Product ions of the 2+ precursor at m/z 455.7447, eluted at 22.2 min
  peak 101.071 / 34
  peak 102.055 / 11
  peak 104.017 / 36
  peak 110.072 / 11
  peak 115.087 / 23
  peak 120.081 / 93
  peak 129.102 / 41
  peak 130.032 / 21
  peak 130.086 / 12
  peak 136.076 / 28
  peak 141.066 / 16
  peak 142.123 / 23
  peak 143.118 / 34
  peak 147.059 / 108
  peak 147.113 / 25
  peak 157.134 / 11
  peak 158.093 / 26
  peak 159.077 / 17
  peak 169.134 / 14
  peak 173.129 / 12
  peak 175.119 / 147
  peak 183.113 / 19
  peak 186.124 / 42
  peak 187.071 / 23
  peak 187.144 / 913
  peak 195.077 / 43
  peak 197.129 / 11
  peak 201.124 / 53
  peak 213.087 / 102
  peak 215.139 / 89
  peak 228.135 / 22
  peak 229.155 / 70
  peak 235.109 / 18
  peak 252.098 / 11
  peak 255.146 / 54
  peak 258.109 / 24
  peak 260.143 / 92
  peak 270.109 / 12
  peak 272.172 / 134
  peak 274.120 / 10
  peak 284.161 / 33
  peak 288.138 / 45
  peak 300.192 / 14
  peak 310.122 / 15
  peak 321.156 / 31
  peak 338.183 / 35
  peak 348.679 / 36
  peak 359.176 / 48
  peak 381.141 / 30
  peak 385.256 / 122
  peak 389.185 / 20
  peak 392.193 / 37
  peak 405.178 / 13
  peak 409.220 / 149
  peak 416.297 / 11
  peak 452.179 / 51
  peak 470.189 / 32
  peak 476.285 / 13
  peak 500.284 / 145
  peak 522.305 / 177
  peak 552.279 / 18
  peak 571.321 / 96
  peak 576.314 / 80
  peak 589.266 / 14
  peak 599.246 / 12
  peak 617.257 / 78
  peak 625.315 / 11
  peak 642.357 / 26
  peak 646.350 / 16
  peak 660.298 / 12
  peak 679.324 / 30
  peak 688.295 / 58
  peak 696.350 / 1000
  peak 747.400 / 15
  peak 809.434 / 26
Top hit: TIC[Propionamide]IAYR, probability 70% or TLC[Propionamide]IAYR, probability 15%
The sequence fits with Ile and with Leu.
Observed mass: 909.475 Da
Fragment ions for the leading candidate: 136.08 imm Y, 158.09 y(1)-NH3, 175.12 y(1), 187.14 a(2), 197.13 b(2)-H2O, 215.14 b(2), 235.11 internal AY, 260.14 internal IC[Propionamide]-CO, 288.14 internal IC[Propionamide], 321.16 y(2)-NH3, 338.18 y(2), 348.68 y(5)++, 359.18 internal C[Propionamide]IA, 389.19 b(3), 392.19 y(3)-NH3, 409.22 y(3), 522.31 y(4), 679.32 y(5)-NH3, 696.35 y(5), 809.43 y(6)

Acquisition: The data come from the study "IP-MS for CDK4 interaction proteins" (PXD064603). Biological source: Homo sapiens. Sample details: strain: HEK-293T; material: cells; genotype: Flag empty vector; treatment: anti-Flag immunoprecipitation; time: 48 h after transfection; extract: Flag M2-agarose pull-down, SDS-PAGE. The proteins had been digested by trypsin. Instrument: Orbitrap Fusion Lumos (fragmentation by HCD).